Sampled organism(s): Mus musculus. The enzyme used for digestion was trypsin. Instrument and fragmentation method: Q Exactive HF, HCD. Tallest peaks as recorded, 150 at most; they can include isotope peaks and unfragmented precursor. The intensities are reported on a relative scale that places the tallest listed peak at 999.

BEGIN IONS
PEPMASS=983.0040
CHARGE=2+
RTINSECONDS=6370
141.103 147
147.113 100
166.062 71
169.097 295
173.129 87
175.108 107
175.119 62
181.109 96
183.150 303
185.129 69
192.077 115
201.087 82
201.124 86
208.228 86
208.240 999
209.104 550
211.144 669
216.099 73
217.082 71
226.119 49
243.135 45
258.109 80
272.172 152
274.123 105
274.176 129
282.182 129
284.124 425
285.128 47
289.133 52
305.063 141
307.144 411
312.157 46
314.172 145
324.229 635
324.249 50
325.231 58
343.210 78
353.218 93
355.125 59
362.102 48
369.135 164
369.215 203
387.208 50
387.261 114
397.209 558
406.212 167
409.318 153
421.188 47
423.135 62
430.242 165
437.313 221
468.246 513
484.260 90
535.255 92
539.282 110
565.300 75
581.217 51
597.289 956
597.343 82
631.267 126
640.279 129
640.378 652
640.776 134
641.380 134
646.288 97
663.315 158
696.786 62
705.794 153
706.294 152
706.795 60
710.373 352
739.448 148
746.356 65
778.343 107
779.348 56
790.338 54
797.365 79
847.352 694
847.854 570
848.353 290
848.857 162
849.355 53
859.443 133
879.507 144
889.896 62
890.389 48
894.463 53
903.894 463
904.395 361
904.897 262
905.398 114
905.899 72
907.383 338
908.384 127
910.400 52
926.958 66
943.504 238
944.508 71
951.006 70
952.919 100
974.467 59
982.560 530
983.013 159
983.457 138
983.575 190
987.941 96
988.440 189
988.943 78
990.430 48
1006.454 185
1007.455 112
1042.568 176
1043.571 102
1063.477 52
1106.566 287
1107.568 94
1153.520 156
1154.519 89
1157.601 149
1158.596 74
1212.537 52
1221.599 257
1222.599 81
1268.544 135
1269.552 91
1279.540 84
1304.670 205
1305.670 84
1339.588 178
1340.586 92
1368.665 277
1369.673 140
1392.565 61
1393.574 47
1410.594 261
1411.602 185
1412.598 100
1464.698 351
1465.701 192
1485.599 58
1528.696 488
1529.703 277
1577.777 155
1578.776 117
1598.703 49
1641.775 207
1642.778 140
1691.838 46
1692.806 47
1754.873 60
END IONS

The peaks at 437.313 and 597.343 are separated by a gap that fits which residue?
Peak-to-peak difference 160.030; matches cysteine (C) with carbamidomethylation, residue mass 160.031.

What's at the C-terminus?
Arginine, R.

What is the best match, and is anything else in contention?
- LPIIC(cam)FDYGM(ox)VPISAPR (99%)

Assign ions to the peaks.
175.12 y(1) | 183.15 a(2) | 211.14 b(2) | 272.17 y(2) | 324.23 b(3) | 325.23 b(3)+i | 343.21 y(3) | 369.22 internal-PISA | 387.21 internal-IIC(cam) | 409.32 a(4) | 421.19 internal-IC(cam)F | 423.14 internal-C(cam)FD | 430.24 y(4) | 437.31 b(4) | 484.26 internal-PIIC(cam) | 597.34 b(5) | 640.38 y(6) | 641.38 y(6)+i | 739.45 y(7) | 746.36 internal-PIIC(cam)FD | 859.44 b(7) | 879.51 y(9)-CH4SO | 943.50 y(9) | 944.51 y(9)+i | 951.01 parent-CH4SO²⁺ | 1042.57 y(10)-CH4SO | 1043.57 y(10)-CH4SO+i | 1106.57 y(10) | 1107.57 y(10)+i | 1157.60 y(11)-CH4SO | 1158.60 y(11)-CH4SO+i | 1221.60 y(11) | 1222.60 y(11)+i | 1304.67 y(12)-CH4SO | 1305.67 y(12)-CH4SO+i | 1368.67 y(12) | 1369.67 y(12)+i | 1464.70 y(13)-CH4SO | 1465.70 y(13)-CH4SO+i | 1528.70 y(13) | 1529.70 y(13)+i | 1577.78 y(14)-CH4SO | 1578.78 y(14)-CH4SO+i | 1641.78 y(14) | 1642.78 y(14)+i | 1754.87 y(15)

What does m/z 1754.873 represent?
Identity of m/z 1754.873: y(15) - the last 15 residues (IICFDYGMVPISAPR), charge 1+.

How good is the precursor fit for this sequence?
The theoretical m/z is 983.0023, which gives an error of +1.8 ppm.